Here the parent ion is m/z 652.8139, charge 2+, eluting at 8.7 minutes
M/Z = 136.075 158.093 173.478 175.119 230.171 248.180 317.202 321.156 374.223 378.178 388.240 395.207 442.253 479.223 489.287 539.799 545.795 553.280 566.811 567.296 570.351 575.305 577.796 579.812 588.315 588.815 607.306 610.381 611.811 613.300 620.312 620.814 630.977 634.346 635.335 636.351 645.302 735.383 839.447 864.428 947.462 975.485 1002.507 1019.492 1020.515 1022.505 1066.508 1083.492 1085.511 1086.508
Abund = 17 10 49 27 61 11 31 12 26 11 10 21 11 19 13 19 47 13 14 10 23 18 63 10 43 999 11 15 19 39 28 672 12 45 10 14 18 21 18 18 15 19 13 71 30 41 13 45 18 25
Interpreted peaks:
- 175.119: y(1)
- 395.207: y(3)
- 553.280: y(5)
- 158.093: y(1)-NH3
- 321.156: y(2)-NH3
- 378.178: y(3)-NH3
- 479.223: y(4)-NH3
- 735.383: y(7)-CH4SO
- 442.253: b(2)-CH4SO
- 1066.508: b(8)-CH4SO
- 620.814: p-CH4SO++
- 136.075: Y immonium
- 230.171: tag ion
Assignment: (+229.16)-M(+15.99)EM(+15.99)VGTGYR
Confidence in the match: 90%
Mods: a TMT 6/10/11-plex tag on the N-terminus, oxidation on M1 and oxidation on M3
Share of listed intensity explained: 32%
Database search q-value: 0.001
Protein: Large ribosomal subunit protein uL6 alpha-beta domain-containing protein (CHLRE_09g415950v5, A8J503)
Taxon: Chlamydomonas reinhardtii

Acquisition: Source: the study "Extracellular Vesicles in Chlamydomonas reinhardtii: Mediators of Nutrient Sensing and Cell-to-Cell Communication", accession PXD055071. The sample material stems from Chlamydomonas reinhardtii. Recorded for this sample: material: extracellular vesicles from culture medium. The proteins underwent trypsin digestion. Spectra were acquired by HCD fragmentation; the instrument was Orbitrap Fusion.